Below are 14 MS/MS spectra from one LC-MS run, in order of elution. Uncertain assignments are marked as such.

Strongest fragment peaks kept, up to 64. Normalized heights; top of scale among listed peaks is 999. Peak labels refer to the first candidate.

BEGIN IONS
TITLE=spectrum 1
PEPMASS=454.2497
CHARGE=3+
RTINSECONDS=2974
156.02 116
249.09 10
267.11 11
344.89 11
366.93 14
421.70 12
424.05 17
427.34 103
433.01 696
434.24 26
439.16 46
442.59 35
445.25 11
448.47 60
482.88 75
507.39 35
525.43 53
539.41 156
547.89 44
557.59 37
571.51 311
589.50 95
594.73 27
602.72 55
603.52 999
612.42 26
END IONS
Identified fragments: 156.02 = y1; 448.47 = precursor-H2O+++; 482.88 = b6++; 539.41 = b7++ or b3-NH3; 603.52 = b8++
Putative peptide: [TMT6plex]-RLGM[Oxidation]FNIQH 0.40

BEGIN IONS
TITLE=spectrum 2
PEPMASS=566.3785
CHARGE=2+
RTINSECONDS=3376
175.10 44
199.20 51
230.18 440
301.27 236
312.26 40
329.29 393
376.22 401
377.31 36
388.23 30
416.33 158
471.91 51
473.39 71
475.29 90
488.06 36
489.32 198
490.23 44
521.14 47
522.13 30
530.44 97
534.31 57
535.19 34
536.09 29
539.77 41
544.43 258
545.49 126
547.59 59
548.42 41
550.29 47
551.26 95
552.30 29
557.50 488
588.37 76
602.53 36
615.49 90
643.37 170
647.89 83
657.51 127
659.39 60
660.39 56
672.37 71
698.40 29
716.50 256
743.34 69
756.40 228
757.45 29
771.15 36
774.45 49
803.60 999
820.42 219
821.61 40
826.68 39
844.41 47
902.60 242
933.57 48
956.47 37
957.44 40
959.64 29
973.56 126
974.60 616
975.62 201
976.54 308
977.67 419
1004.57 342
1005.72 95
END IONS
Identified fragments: 301.27 = a1; 329.29 = b1; 376.22 = y1; 377.31 = y1 iso1; 388.23 = a2; 416.33 = b2; 473.39 = b3; 489.32 = y2; 490.23 = y2 iso1; 530.44 = b4; 557.50 = precursor-H2O++; 602.53 = y3; 615.49 = a5; 643.37 = b5; 659.39 = y4; 716.50 = y5; 756.40 = b6; 757.45 = b6 iso1; 803.60 = y6
Putative peptide: [TMT6plex]-VSGGIIK[TMT6plex] 0.99

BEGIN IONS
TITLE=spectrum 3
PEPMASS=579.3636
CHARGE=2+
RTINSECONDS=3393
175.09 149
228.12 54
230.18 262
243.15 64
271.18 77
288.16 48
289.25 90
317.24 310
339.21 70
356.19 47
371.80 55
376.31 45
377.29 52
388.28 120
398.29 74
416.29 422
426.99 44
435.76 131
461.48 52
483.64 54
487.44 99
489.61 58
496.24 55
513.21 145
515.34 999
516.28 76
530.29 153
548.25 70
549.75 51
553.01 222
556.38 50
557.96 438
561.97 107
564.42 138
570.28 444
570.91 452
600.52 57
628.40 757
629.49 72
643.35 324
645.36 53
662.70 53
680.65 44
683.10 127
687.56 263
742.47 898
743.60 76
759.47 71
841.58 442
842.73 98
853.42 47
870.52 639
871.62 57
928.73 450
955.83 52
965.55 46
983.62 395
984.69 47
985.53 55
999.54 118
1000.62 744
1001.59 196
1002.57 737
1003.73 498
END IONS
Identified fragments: 175.09 = y1; 271.18 = y2-NH3; 288.16 = y2; 289.25 = a1; 317.24 = b1; 388.28 = a2; 416.29 = y3 or b2; 487.44 = a3; 513.21 = y4-NH3; 515.34 = b3; 516.28 = b3 iso1; 530.29 = y4; 570.28 = precursor-H2O++; 600.52 = a4; 628.40 = b4; 629.49 = b4 iso1; 643.35 = y5; 742.47 = y6; 743.60 = y6 iso1; 841.58 = y7; 842.73 = y7 iso1; 853.42 = b6-NH3; 870.52 = b6; 871.62 = b6 iso1; 965.55 = b7-H2O; 983.62 = b7; 984.69 = b7 iso1
Putative peptide: [TMT6plex]-SVVINQLR 0.99
From protein: Polymeric immunoglobulin receptor (PIGR, P01833)

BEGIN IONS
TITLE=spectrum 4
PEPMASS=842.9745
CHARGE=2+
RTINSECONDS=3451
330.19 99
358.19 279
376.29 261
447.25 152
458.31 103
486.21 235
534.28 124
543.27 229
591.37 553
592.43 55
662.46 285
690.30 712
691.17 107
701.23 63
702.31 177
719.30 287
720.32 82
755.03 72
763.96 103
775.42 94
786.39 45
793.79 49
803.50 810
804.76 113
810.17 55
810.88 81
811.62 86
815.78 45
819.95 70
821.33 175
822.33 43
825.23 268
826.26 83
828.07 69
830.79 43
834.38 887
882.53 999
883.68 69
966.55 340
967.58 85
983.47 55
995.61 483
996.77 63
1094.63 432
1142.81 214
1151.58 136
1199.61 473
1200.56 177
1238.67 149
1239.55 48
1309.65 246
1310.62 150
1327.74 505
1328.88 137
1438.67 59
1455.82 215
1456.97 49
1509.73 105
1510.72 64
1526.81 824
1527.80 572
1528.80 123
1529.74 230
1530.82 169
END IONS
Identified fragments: 330.19 = a1; 358.19 = b1; 376.29 = y1; 447.25 = y2; 458.31 = a2; 486.21 = b2; 534.28 = y3; 543.27 = b3; 591.37 = y4; 592.43 = y4 iso1; 662.46 = a4; 690.30 = b4; 691.17 = b4 iso1; 702.31 = y5-NH3; 719.30 = y5; 720.32 = y5 iso1; 786.39 = b5-NH3; 803.50 = b5; 834.38 = precursor-H2O++; 882.53 = y6; 883.68 = y6 iso1; 966.55 = b6; 967.58 = b6 iso1; 995.61 = y7; 996.77 = y7 iso1; 1094.63 = b7; 1142.81 = y8; 1151.58 = b8; 1199.61 = y9; 1200.56 = y9 iso1; 1238.67 = b9; 1239.55 = b9 iso1; 1309.65 = b10; 1310.62 = b10 iso1; 1327.74 = y10; 1328.88 = y10 iso1
Putative peptide: [TMT6plex]-QQGFIYQGSAK[TMT6plex] 0.99
From protein: Protein-glutamine gamma-glutamyltransferase 2 (TGM2, P21980)

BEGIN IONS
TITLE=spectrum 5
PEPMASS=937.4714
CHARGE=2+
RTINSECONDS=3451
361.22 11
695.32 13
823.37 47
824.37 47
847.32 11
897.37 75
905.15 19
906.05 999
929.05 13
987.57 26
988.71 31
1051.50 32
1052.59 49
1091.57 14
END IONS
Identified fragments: 361.22 = b1; 695.32 = b4; 823.37 = b5; 897.37 = y5; 1051.50 = y7
Putative peptide: [TMT6plex]-MYGNQPGLTM[Oxidation]C[Carbamidomethyl]K[TMT6plex] 0.70; [TMT6plex]-MYGNQP[Oxidation]GLTMC[Carbamidomethyl]K[TMT6plex] 0.20
Localization is not certain.
From protein: Ceruloplasmin (CP, P00450)

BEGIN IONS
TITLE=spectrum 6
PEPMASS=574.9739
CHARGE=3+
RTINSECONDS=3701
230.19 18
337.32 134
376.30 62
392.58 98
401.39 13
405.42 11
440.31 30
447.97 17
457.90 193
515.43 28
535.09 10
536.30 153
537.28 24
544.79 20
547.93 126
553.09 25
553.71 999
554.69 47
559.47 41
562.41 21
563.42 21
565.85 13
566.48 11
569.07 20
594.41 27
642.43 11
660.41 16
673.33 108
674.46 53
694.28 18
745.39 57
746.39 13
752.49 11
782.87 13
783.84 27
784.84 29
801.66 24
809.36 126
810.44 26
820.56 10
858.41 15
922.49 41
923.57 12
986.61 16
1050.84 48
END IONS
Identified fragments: 337.32 = y3++; 376.30 = y1; 457.90 = y5++; 515.43 = y6++; 536.30 = y2; 537.28 = y2 iso1; 569.07 = precursor-H2O+++; 594.41 = b8++; 673.33 = y3; 809.36 = b5; 810.44 = b5 iso1; 922.49 = b6; 923.57 = b6 iso1
Putative peptide: [TMT6plex]-LGM[Oxidation]FN[Deamidated]IQHC[Carbamidomethyl]K[TMT6plex] 0.98
From protein: Alpha-1-antitrypsin (SERPINA1, P01009)

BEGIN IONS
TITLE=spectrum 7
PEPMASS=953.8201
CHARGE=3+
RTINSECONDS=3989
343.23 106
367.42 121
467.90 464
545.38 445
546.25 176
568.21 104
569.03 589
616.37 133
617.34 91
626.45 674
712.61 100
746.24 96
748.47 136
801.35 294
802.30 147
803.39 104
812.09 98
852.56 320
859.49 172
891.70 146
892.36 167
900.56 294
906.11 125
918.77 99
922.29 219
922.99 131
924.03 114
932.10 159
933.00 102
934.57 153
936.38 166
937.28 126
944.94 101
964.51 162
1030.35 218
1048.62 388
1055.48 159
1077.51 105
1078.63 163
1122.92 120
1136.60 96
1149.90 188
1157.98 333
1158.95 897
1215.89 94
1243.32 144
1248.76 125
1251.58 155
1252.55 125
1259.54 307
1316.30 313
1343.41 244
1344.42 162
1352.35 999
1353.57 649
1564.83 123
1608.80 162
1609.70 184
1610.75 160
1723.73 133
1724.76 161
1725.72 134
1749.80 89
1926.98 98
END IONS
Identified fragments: 343.23 = b1; 367.42 = y2++; 467.90 = y4++; 545.38 = b3; 546.25 = b3 iso1; 569.03 = y6++; 616.37 = b4; 626.45 = y7++; 712.61 = y9++; 801.35 = b6; 802.30 = b6 iso1; 812.09 = y11++; 892.36 = y12++; 906.11 = b15++; 934.57 = y4; 964.51 = b7; 1030.35 = y14++; 1077.51 = b8; 1122.92 = y16++; 1136.60 = y6; 1157.98 = y17++; 1215.89 = y18++; 1251.58 = y7; 1252.55 = y7 iso1; 1259.54 = y19++; 1608.80 = b13; 1609.70 = b13 iso1; 1723.73 = b14; 1724.76 = b14 iso1
Putative peptide: [TMT6plex]-LSDAGQYLC[Carbamidomethyl]QAGDDSN[Deamidated]SNK[TMT6plex]K[TMT6plex] 0.90; [TMT6plex]-LSDAGQYLC[Carbamidomethyl]QAGDDSNSN[Deamidated]K[TMT6plex]K[TMT6plex] 0.05
Localization is not certain.
From protein: Polymeric immunoglobulin receptor (PIGR, P01833)

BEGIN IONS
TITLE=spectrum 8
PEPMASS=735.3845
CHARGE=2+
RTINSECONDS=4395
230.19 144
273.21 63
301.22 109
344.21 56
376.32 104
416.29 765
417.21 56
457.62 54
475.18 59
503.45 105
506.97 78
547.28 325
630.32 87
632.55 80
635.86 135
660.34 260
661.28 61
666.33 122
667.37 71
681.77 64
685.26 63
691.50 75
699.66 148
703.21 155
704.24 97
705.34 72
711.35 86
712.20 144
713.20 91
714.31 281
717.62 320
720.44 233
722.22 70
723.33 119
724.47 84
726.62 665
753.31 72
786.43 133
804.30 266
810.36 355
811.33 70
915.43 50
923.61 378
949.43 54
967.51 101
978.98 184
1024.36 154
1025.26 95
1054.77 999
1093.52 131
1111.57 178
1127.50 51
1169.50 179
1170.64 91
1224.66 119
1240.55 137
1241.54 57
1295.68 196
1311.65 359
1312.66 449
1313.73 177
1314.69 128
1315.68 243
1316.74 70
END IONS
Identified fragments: 273.21 = a1; 301.22 = b1; 416.29 = b2; 417.21 = b2 iso1; 503.45 = y5; 547.28 = b3; 660.34 = b4; 661.28 = b4 iso1; 666.33 = y6; 717.62 = b5; 726.62 = precursor-H2O++; 753.31 = y7; 786.43 = b6-H2O; 804.30 = b6; 810.36 = y8; 811.33 = y8 iso1; 923.61 = y9; 949.43 = b7-H2O; 967.51 = b7; 1024.36 = b8; 1025.26 = b8 iso1; 1054.77 = y10; 1093.52 = b9-H2O; 1111.57 = b9; 1169.50 = y11; 1170.64 = y11 iso1; 1224.66 = b10; 1295.68 = b11
Putative peptide: [TMT6plex]-ADMLGSYGSLAR 0.99
From protein: Proteasome subunit beta type-4 (PSMB4, P28070)

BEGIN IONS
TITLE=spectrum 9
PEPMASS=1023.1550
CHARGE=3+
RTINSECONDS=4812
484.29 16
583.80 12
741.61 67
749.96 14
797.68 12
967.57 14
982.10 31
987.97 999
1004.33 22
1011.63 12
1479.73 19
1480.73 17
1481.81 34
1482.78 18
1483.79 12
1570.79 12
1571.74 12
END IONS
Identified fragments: none
Putative peptide: unassigned

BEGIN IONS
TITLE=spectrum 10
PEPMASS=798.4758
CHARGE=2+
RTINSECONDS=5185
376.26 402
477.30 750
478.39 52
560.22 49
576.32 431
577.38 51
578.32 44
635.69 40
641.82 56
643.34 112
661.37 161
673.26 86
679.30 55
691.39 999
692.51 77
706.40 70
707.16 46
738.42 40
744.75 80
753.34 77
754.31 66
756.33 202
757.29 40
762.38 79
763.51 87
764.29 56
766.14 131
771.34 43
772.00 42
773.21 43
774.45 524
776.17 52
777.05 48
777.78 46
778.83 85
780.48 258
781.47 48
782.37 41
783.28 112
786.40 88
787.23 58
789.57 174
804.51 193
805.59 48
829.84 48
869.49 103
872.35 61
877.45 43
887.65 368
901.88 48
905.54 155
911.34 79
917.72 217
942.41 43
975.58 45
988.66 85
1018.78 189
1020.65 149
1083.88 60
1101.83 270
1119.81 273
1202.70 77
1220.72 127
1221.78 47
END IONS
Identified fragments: 376.26 = y1; 477.30 = b4 or y2; 576.32 = y3; 577.38 = y3 iso1; 661.37 = b6-H2O; 679.30 = b6; 691.39 = y4; 692.51 = y4 iso1; 774.45 = b7-H2O; 786.40 = y5-H2O; 789.57 = precursor-H2O++; 804.51 = y5; 805.59 = y5 iso1; 887.65 = b8-H2O; 905.54 = b8; 917.72 = y6; 1018.78 = y7; 1020.65 = b9; 1101.83 = b10-H2O or y8-H2O; 1119.81 = y8 or b10; 1202.70 = b11-H2O; 1220.72 = b11; 1221.78 = b11 iso1
Putative peptide: LTVYTTLIDVTK[TMT6plex] 0.99
From protein: Acid ceramidase (ASAH1, Q13510)

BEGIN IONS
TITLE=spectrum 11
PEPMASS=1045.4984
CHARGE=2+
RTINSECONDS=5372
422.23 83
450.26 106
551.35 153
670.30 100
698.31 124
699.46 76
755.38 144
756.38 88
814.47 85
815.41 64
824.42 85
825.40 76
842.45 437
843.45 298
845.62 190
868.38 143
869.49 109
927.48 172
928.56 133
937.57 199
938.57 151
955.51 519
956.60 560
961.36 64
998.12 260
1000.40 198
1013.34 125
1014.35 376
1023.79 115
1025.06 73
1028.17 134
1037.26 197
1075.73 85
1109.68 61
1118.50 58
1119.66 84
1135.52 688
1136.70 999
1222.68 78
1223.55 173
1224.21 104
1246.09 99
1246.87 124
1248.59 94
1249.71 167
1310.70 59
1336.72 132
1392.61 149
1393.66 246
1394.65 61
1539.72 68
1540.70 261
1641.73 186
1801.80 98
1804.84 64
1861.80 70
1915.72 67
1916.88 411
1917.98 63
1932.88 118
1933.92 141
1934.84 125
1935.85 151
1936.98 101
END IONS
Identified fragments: 422.23 = a2; 450.26 = b2; 551.35 = b3; 670.30 = a4; 698.31 = b4; 755.38 = b5; 756.38 = b5 iso1; 814.47 = a6; 824.42 = b6-H2O; 842.45 = b6; 843.45 = b6 iso1; 868.38 = y7; 927.48 = a7; 937.57 = b7-H2O; 938.57 = b7-H2O iso1; 955.51 = b7; 1109.68 = b9; 1118.50 = y10-NH3; 1135.52 = y10; 1222.68 = b10; 1248.59 = y11; 1392.61 = y13; 1539.72 = y14; 1915.72 = b16
Putative peptide: [TMT6plex]-GYTFGSLPGLSMC[Carbamidomethyl]AEDR 0.99
From protein: Ceruloplasmin (CP, P00450)

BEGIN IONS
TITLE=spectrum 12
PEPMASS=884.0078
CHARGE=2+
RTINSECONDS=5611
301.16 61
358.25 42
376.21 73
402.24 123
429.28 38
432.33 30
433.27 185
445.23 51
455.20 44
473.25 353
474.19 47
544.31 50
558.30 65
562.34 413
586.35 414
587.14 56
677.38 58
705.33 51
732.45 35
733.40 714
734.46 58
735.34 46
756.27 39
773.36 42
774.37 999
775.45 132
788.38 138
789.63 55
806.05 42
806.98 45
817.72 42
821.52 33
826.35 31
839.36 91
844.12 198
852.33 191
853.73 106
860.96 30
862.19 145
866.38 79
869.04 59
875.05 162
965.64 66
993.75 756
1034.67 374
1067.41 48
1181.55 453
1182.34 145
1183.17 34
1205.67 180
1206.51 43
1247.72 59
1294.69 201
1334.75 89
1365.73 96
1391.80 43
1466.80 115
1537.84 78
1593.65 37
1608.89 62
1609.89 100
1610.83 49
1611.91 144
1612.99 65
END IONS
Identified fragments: 301.16 = b1; 358.25 = y1-H2O; 376.21 = y1; 402.24 = b2; 433.27 = y2; 445.23 = a3; 455.20 = b3-H2O; 473.25 = b3; 474.19 = b3 iso1; 544.31 = y3-H2O; 558.30 = a4; 562.34 = y3; 586.35 = b4; 677.38 = y4; 705.33 = a5; 733.40 = b5; 734.46 = b5 iso1; 774.37 = y5; 775.45 = y5 iso1; 875.05 = precursor-H2O++; 965.64 = a7; 993.75 = b7; 1034.67 = y7; 1181.55 = y8; 1205.67 = b9; 1206.51 = b9 iso1; 1294.69 = y9; 1334.75 = b10; 1365.73 = y10; 1391.80 = b11; 1466.80 = y11
Putative peptide: [TMT6plex]-ATAIFFLPDEGK[TMT6plex] 0.99
From protein: Alpha-1-antitrypsin (SERPINA1, P01009)

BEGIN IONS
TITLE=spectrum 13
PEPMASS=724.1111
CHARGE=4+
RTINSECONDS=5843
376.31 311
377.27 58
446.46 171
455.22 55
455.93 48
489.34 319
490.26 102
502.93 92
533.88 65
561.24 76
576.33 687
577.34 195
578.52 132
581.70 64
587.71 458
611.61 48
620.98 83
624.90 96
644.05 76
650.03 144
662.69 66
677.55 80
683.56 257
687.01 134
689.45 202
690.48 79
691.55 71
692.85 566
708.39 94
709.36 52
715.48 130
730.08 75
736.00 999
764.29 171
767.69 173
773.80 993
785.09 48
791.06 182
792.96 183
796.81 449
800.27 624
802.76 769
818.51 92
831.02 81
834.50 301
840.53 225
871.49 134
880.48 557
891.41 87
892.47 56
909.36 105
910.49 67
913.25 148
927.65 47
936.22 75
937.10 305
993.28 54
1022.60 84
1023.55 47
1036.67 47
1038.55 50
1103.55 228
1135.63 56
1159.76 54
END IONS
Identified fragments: 376.31 = y1; 377.27 = y1 iso1; 489.34 = y2; 490.26 = y2 iso1; 561.24 = b3; 576.33 = y3; 577.34 = y3 iso1; 689.45 = y4; 690.48 = y4 iso1; 708.39 = b4; 709.36 = b4 iso1; 791.06 = y13-H2O++; 800.27 = y13++; 818.51 = y5; 891.41 = b6-H2O; 909.36 = b6; 910.49 = b6 iso1; 993.28 = y16++; 1022.60 = b7; 1023.55 = b7 iso1; 1036.67 = y17++; 1038.55 = b17++; 1135.63 = b8; 1159.76 = b19++
Putative peptide: [TMT6plex]-ETTFNSLLC[Carbamidomethyl]PSGGEVSEELSLK[TMT6plex] with a calcium ion in place of two protons (+37.947 Da); the site is not settled 0.90
From protein: Alpha-2-macroglobulin (A2M, P01023)

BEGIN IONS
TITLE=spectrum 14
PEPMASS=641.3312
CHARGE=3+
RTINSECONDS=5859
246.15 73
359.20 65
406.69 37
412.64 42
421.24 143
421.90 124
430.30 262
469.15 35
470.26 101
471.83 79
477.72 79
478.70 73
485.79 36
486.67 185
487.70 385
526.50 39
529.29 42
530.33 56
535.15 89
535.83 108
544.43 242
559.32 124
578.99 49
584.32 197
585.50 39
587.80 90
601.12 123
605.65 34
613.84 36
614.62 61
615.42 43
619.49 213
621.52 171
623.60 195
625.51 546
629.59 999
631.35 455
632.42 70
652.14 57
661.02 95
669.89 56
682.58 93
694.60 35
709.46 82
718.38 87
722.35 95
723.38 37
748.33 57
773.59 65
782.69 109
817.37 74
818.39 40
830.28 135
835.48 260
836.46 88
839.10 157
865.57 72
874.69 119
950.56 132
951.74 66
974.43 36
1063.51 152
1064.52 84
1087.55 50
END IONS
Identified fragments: none
Putative peptide: no peptide assigned

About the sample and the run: In terms of species, the sample is from Homo sapiens. Sample conditions: material: bronchoalveolar lavage fluid supernatant; mixed groups: active TB pretreatment and end of treatment in one TMT set; extract: albumin and IgG depleted, C18 StageTip fractionated peptides; fraction: fraction 6. Enzyme used for proteolysis: trypsin. The instrument in this experiment was Orbitrap Fusion Lumos; ions were fragmented by CID. Expect fragment mass errors of up to 0.5 m/z.